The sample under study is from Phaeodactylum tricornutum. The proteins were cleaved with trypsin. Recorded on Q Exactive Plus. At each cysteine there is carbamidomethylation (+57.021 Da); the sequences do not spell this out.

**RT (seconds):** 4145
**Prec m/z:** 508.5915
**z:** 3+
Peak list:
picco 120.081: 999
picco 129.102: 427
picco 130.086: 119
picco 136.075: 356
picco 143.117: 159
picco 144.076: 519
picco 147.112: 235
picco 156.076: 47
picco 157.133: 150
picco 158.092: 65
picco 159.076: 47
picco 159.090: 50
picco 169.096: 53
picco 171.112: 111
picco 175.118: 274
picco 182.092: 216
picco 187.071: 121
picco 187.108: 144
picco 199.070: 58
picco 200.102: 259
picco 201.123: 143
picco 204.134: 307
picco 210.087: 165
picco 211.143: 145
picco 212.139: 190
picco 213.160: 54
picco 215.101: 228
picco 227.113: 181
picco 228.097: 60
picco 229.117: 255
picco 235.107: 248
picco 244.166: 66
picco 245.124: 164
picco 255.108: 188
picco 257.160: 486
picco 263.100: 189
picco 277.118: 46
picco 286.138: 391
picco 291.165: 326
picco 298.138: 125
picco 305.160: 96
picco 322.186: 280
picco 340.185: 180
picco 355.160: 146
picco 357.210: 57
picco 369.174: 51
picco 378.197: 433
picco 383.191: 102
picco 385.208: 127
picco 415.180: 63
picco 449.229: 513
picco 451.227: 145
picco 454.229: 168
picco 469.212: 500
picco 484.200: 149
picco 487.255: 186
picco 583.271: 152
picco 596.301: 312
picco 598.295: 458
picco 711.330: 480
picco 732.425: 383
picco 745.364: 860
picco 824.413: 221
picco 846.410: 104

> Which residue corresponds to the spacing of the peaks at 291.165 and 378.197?
The spacing of 87.032 matches serine (S), whose residue mass is 87.032.

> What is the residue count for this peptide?
Residues: 15.

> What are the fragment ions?
imm F 120.08, y5 449.23, y7 711.33, y4 378.20, y1-H2O 129.10, b3 286.14, y3 291.17, y6 596.30, y2 204.13, y1 147.11, b2 215.10, y8 824.41, b6-H2O 583.27, a2 187.11, b4 385.21, y1-NH3 130.09, int. DAVE 415.18, a4 357.21

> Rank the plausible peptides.
VDAVESVLDFASSGK
Confidence: almost certain, 99%

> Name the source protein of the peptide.
Mg-protoporphyrin IX chelatase (PHATRDRAFT_50740, B7FTA2), residues 313 to 327.

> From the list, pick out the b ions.
b2, b3 and b4.

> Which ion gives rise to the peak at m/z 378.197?
The m/z 378.197 peak is y4, meaning the last 4 residues (SSGK), charge 1+.

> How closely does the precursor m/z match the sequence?
That is an error of +0.8 ppm, since the calculated m/z is 508.5911.